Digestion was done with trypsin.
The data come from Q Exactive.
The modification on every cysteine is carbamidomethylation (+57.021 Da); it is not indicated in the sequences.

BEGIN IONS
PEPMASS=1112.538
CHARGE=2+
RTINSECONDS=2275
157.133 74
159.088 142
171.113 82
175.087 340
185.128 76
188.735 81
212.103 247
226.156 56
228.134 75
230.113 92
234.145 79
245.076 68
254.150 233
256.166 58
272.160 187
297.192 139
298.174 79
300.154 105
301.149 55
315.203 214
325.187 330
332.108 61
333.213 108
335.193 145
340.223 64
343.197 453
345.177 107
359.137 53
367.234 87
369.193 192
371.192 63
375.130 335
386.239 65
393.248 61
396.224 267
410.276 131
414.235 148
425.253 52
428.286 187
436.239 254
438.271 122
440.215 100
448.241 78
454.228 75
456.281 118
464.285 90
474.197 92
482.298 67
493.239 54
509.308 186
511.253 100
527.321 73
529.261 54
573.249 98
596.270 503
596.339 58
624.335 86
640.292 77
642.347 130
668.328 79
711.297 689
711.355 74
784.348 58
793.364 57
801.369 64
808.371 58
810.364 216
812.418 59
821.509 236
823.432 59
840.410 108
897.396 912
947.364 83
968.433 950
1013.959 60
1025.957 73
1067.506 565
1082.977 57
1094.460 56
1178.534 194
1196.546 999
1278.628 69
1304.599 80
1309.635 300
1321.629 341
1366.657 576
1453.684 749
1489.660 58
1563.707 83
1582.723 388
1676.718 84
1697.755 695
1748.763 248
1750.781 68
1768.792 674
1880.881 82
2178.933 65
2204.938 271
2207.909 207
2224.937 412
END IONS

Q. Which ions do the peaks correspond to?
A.
- y(2), 234.145
- y(3), 335.193
- y(4), 436.239
- y(5), 596.270
- y(6), 711.297
- y(7), 810.364
- y(8), 897.396
- y(9), 968.433
- y(10), 1067.506
- y(11), 1196.546
- y(12), 1309.635
- y(13), 1366.657
- y(14), 1453.684
- y(15), 1582.723
- y(16), 1697.755
- y(17), 1768.792
- b(2), 171.113
- b(3), 272.160
- b(4), 343.197
- b(5), 456.281
- b(6), 527.321
- b(7), 642.347
- y(11)-H2O, 1178.534
- y(17)-H2O, 1750.781
- b(3)-H2O, 254.150
- b(4)-H2O, 325.187
- b(5)-H2O, 438.271
- b(6)-H2O, 509.308
- b(7)-H2O, 624.335
- b(9)-H2O, 840.410
- a(4), 315.203
- a(5), 428.286
- int. AL-CO, 157.133
- int. AL, 185.128
- int. GTA-H2O, 212.103
- int. GTA, 230.113
- int. DE, 245.076
- int. ALA, 256.166
- int. LAD, 300.154
- int. DES, 332.108
- int. ALAD, 371.192
- int. VDC, 375.130

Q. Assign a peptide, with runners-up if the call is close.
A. LGTALADESGIEVASVDCTTSK
Probability: 0.99
Also possible: none

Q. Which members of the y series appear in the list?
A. y2, y3, y4, y5, y6, y7, y8, y9, y10, y11, y12, y13, y14, y15, y16 and y17.

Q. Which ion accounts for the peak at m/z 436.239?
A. m/z 436.239 represents y(4), namely the last 4 residues (TTSK), charge 1+.

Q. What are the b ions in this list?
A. b2, b3, b4, b5, b6 and b7.